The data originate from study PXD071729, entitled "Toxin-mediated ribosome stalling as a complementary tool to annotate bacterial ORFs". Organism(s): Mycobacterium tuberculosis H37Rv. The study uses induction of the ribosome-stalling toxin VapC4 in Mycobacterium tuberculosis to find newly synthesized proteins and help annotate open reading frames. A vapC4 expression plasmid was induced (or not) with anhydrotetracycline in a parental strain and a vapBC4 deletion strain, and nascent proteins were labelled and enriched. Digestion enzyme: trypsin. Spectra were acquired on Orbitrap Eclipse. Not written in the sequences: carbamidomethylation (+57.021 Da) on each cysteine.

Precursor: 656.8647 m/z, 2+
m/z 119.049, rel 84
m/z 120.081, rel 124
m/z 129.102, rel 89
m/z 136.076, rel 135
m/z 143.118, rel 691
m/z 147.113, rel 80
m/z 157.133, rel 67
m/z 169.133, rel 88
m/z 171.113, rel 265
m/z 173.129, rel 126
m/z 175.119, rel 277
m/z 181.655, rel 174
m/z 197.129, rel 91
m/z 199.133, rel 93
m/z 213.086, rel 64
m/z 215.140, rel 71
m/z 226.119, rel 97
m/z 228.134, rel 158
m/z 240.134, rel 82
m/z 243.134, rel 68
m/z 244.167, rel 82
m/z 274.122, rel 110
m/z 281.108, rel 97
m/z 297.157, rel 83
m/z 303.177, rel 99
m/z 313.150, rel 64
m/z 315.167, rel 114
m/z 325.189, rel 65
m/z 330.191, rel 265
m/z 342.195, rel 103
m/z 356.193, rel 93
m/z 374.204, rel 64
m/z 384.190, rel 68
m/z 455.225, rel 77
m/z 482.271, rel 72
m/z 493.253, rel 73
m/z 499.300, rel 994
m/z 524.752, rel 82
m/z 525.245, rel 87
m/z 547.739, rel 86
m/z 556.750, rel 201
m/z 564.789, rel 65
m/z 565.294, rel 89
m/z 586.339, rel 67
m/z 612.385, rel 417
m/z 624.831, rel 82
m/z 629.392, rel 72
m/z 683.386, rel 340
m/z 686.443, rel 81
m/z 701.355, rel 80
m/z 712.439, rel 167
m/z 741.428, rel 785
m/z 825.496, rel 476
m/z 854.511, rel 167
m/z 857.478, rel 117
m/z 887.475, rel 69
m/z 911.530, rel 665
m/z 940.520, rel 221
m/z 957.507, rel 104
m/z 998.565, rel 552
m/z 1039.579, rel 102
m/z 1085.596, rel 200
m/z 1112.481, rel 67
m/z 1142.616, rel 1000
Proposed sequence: AVGSSGLELPVGAR - near certain
Elemental formula: C56H97N17O19
Monoisotopic mass: 1311.7147 Da
Precursor error: +0.1 ppm
Share of listed intensity explained: 59%
Backbone bonds with an ion: 10 of 13
Protein match: Probable conserved lipoprotein LpqF (lpqF, O06155)
Protein's organism: Mycobacterium tuberculosis
Order taken from the database: A1-V2, P10-V11, G12-A13
Ion assignments: 1142.616 (y12), 499.300 (y5), 741.428 (y7), 143.118 (a2), 911.530 (y9), 998.565 (y10), 612.385 (y6), 175.119 (y1), 171.113 (b2), 1085.596 (y11), 854.511 (y8), 228.134 (b3), 315.167 (b4), 303.177 (y3), 197.129 (PV internal), 169.133 (PV-CO internal), 297.157 (b4-H2O), 482.271 (y5-NH3), 215.140 (LE-CO internal), 384.190 (b5-H2O), 243.134 (LE internal), 325.189 (PVGA internal)